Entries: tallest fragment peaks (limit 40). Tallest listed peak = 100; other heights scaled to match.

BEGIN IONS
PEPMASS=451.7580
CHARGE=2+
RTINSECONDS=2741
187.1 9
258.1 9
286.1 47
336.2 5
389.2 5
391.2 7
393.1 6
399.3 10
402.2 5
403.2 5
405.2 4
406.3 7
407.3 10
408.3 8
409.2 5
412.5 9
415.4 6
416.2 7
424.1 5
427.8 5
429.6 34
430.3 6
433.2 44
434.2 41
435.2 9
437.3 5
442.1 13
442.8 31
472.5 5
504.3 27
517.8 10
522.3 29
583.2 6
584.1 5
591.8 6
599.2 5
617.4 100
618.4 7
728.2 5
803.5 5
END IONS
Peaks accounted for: 403.2: y3 +VER, 504.3: y4 +T, 617.4: y5 +L, 803.5: y6 +W, 402.2: y6²⁺, 286.1: b2 +VW, 399.3: b3 +L, 258.1: a2, 442.8: prec-H2O²⁺, 618.4: y5+i
Possible peptides: {"VWLTVER": "99%"}
Precursor error: -0.8 ppm
Share of listed intensity explained: 44%
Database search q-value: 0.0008
Residues the ladder does not order: V5-R7

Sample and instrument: Taxon: Haloferax volcanii. Sample conditions: strain: H66; genotype: wild type; material: cells; extract: cytosolic fraction; medium: Hv-Ca medium with uracil; time: exponential phase (OD650 0.6-0.74). Proteins were subjected to digestion with trypsin. Fragmentation: CID; instrument: LTQ Orbitrap Velos. Fragment masses are of low resolution, good to about 0.5 m/z.